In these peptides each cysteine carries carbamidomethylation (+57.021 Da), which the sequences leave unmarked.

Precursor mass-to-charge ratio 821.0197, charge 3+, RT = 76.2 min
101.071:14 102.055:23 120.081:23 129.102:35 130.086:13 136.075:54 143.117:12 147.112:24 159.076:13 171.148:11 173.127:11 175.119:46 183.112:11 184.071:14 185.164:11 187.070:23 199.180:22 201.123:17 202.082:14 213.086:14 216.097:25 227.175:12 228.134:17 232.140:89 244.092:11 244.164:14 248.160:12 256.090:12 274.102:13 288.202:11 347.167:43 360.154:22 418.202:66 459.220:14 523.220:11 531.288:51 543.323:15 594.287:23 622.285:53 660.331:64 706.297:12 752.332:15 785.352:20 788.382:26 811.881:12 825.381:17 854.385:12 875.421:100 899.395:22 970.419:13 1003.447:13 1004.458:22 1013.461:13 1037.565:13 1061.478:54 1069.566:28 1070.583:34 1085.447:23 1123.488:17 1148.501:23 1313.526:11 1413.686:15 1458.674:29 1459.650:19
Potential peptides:
1. YPDFVYNADGGGGSGESQELADGR [very strong, 99%]
Modified residues: none
Calculated monoisotopic mass: 2460.0466 Da
Precursor error: -3.8 ppm
Bond coverage: 17 of 23
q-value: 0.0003
Source protein: Uncharacterized protein (AXG93_2615s1110, A0A176WFE9)
Residues: 114-137
Species: Marchantia polymorpha
Measured neutral mass: 2460.037 Da
Order not shown by the fragments: Y1-F4
Peaks accounted for:
* 101.071 = imm. Q
* 102.055 = imm. E
* 120.081 = imm. F
* 136.075 = imm. Y
* 159.076 = AD-CO internal
* 175.119 = y1
* 184.071 = GGS-H2O internal
* 187.070 = AD internal
* 202.082 = GGS internal
* 213.086 = PD internal
* 216.097 = SQ internal
* 232.140 = y2
* 244.092 = ADG internal
* 256.090 = SGE-H2O internal
* 274.102 = SGE internal
* 347.167 = y3
* 360.154 = PDF internal
* 418.202 = y4
* 459.220 = PDFV internal
* 523.220 = b4
* 531.288 = y5
* 594.287 = a5
* 622.285 = b5
* 660.331 = y6
* 785.352 = b6
* 788.382 = y7
* 875.421 = y8
* 899.395 = b7
* 970.419 = b8
* 1004.458 = y9
* 1061.478 = y10
* 1085.447 = b9
* 1148.501 = y11
* 1313.526 = b13

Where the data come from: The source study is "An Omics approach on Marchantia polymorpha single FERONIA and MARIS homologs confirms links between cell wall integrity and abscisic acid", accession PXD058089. The sample was prepared from Marchantia polymorpha. Sample details: run type: fraction series; material: thallus with rhizoids; pooled conditions: Tak-1, Tak-2, Mpfer-1, Mpmri-1; extract: strong cation exchange fractionation; fraction: SCX fraction 5. Digestion enzyme: trypsin. Run on Q Exactive Plus, fragmented with HCD.